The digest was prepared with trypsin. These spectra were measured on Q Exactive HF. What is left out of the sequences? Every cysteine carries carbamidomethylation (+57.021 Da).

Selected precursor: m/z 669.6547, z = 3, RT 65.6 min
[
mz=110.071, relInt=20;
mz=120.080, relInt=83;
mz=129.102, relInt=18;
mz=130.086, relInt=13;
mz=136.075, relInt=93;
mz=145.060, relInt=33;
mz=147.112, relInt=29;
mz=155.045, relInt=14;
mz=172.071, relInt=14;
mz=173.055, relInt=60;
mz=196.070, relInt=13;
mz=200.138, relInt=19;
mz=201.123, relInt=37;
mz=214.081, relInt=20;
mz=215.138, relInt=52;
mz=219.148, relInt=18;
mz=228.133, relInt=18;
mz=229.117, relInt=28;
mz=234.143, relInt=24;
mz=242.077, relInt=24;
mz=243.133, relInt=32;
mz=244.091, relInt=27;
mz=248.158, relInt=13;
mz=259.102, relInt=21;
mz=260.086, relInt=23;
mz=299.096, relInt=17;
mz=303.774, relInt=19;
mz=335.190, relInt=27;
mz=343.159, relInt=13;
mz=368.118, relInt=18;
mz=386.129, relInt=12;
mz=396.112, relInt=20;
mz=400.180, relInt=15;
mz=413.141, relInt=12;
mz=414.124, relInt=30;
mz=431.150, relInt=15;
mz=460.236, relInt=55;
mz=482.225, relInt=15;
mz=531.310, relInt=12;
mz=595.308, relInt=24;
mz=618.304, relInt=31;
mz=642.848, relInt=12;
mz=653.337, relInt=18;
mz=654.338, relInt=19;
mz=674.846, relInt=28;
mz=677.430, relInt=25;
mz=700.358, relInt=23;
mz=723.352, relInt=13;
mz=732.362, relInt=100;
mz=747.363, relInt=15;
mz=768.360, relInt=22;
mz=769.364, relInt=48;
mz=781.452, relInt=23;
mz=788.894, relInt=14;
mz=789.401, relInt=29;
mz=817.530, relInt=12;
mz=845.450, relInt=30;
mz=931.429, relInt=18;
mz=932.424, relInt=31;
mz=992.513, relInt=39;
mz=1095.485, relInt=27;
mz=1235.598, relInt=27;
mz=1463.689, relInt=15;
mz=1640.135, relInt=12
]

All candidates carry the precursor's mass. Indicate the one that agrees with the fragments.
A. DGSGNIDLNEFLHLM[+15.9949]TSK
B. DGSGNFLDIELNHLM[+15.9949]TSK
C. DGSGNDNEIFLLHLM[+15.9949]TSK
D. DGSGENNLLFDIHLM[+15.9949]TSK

Answer: A

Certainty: firm
Ions assigned: 147.11 -> y1 | 234.14 -> y2 | 335.19 -> y3 | 482.23 -> y4 | 595.31 -> y5 | 732.36 -> y6 | 845.45 -> y7 | 992.51 -> y8 | 1235.60 -> y10 | 618.30 -> y10^2+ | 674.85 -> y11^2+ | 788.89 -> y13^2+ | 173.06 -> b2 | 260.09 -> b3 | 431.15 -> b5 | 129.10 -> y1-18 | 130.09 -> y1-17 | 531.31 -> y5-64 | 781.45 -> y7-64 | 642.85 -> y11-64^2+ | 723.35 -> y12-18^2+ | 155.05 -> b2-18 | 242.08 -> b3-18 | 299.10 -> b4-18 | 413.14 -> b5-18 | 414.12 -> b5-17 | 145.06 -> a2 | 172.07 -> internal GN | 200.14 -> internal NI-28 | 201.12 -> internal ID-28 | 228.13 -> internal NI | 229.12 -> internal ID | 244.09 -> internal NE | 259.10 -> internal SGN | 343.16 -> internal NID | 400.18 -> internal GNID | 110.07 -> imm. H | 120.08 -> imm. F